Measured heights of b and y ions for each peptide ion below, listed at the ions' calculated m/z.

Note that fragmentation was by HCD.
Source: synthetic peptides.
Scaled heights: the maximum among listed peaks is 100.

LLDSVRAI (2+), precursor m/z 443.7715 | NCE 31
peak_mz=132.102 | int=3 | id=y1+
peak_mz=227.175 | int=8 | id=b2+
peak_mz=359.240 | int=2 | id=y3+
peak_mz=458.309 | int=4 | id=y4+
peak_mz=545.341 | int=30 | id=y5+
peak_mz=660.367 | int=100 | id=y6+
peak_mz=755.441 | int=1 | id=b7+
peak_mz=773.452 | int=28 | id=y7+

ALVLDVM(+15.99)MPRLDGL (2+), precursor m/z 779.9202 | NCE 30
peak_mz=132.102 | int=3 | id=y1+
peak_mz=185.128 | int=100 | id=b2+
peak_mz=189.123 | int=3 | id=y2+
peak_mz=284.197 | int=85 | id=b3+
peak_mz=304.150 | int=1 | id=y3+
peak_mz=397.281 | int=7 | id=b4+
peak_mz=474.736 | int=3 | id=y8++
peak_mz=512.308 | int=15 | id=b5+
peak_mz=524.270 | int=8 | id=y9++
peak_mz=573.336 | int=5 | id=y5+
peak_mz=611.376 | int=6 | id=b6+
peak_mz=638.325 | int=7 | id=y11++
peak_mz=670.388 | int=63 | id=y6+
peak_mz=687.860 | int=3 | id=y12++
peak_mz=758.412 | int=4 | id=b7+
peak_mz=801.429 | int=38 | id=y7+
peak_mz=889.452 | int=1 | id=b8+
peak_mz=948.464 | int=48 | id=y8+
peak_mz=1047.533 | int=30 | id=y9+
peak_mz=1142.606 | int=1 | id=b10+
peak_mz=1162.559 | int=62 | id=y10+
peak_mz=1275.644 | int=45 | id=y11+
peak_mz=1374.712 | int=9 | id=y12+

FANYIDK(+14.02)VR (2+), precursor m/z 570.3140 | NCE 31
peak_mz=175.119 | int=32 | id=y1+
peak_mz=219.113 | int=50 | id=b2+
peak_mz=274.187 | int=8 | id=y2+
peak_mz=322.708 | int=2 | id=y5++
peak_mz=333.156 | int=44 | id=b3+
peak_mz=404.240 | int=30 | id=y6++
peak_mz=416.298 | int=64 | id=y3+
peak_mz=461.261 | int=100 | id=y7++
peak_mz=496.219 | int=13 | id=b4+
peak_mz=496.780 | int=91 | id=y8++
peak_mz=531.325 | int=41 | id=y4+
peak_mz=609.303 | int=4 | id=b5+
peak_mz=644.409 | int=65 | id=y5+
peak_mz=724.330 | int=7 | id=b6+
peak_mz=807.472 | int=52 | id=y6+
peak_mz=921.515 | int=87 | id=y7+
peak_mz=965.509 | int=12 | id=b8+
peak_mz=992.552 | int=27 | id=y8+

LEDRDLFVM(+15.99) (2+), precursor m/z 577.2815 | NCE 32
peak_mz=166.053 | int=100 | id=y1+
peak_mz=243.134 | int=2 | id=b2+
peak_mz=265.122 | int=32 | id=y2+
peak_mz=412.190 | int=3 | id=y3+
peak_mz=514.262 | int=2 | id=b4+
peak_mz=629.289 | int=11 | id=b5+
peak_mz=742.373 | int=19 | id=b6+
peak_mz=796.402 | int=1 | id=y6+
peak_mz=889.441 | int=68 | id=b7+
peak_mz=911.429 | int=7 | id=y7+
peak_mz=988.510 | int=38 | id=b8+
peak_mz=1040.472 | int=4 | id=y8+

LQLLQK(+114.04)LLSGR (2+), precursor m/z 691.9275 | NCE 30
peak_mz=175.119 | int=7 | id=y1+
peak_mz=232.140 | int=20 | id=y2+
peak_mz=242.150 | int=100 | id=b2+
peak_mz=319.172 | int=45 | id=y3+
peak_mz=355.234 | int=71 | id=b3+
peak_mz=432.257 | int=35 | id=y4+
peak_mz=468.318 | int=13 | id=b4+
peak_mz=545.341 | int=34 | id=y5+
peak_mz=571.356 | int=24 | id=y9++
peak_mz=635.385 | int=22 | id=y10++
peak_mz=787.478 | int=44 | id=y6+
peak_mz=838.515 | int=14 | id=b6+
peak_mz=915.537 | int=75 | id=y7+
peak_mz=1028.621 | int=81 | id=y8+
peak_mz=1064.683 | int=10 | id=b8+
peak_mz=1141.705 | int=92 | id=y9+

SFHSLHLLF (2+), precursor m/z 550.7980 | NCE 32
peak_mz=166.086 | int=54 | id=y1+
peak_mz=279.170 | int=32 | id=y2+
peak_mz=355.174 | int=100 | id=b6++
peak_mz=372.167 | int=15 | id=b3+
peak_mz=411.716 | int=81 | id=b7++
peak_mz=433.748 | int=17 | id=y7++
peak_mz=459.199 | int=7 | id=b4+
peak_mz=468.259 | int=34 | id=b8++
peak_mz=572.283 | int=18 | id=b5+
peak_mz=709.342 | int=85 | id=b6+
peak_mz=729.429 | int=7 | id=y6+
peak_mz=822.426 | int=24 | id=b7+
peak_mz=866.488 | int=6 | id=y7+